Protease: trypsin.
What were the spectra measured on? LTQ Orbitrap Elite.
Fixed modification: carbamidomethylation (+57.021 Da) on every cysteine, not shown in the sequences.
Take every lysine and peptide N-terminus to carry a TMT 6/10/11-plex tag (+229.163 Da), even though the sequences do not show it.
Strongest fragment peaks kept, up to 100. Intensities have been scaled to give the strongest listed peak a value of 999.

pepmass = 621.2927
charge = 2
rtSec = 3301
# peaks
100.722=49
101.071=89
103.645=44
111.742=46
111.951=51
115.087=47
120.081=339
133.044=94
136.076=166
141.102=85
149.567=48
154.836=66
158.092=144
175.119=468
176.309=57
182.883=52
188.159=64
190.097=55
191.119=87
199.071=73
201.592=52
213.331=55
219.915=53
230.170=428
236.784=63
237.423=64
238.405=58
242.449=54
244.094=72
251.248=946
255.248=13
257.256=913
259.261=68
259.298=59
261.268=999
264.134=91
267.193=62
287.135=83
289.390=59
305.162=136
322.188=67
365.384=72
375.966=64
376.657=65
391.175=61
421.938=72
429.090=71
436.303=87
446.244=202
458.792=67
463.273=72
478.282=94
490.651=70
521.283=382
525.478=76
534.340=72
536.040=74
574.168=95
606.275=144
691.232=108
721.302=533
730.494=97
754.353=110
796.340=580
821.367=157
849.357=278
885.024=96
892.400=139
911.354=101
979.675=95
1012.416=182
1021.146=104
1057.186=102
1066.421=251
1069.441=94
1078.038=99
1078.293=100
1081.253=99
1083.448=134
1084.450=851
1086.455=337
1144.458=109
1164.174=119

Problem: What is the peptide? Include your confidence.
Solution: TDCDQAFR, probability 0.99

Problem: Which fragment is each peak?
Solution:
175.119: y1
322.188: y2
521.283: y4
796.340: y6
446.244: b2
606.275: b3
721.302: b4
849.357: b5
158.092: y1-NH3
305.162: y2-NH3
821.367: a5
101.071: Imm-Q
120.081: Imm-F
133.044: Imm-C(cam)
230.170: intact tag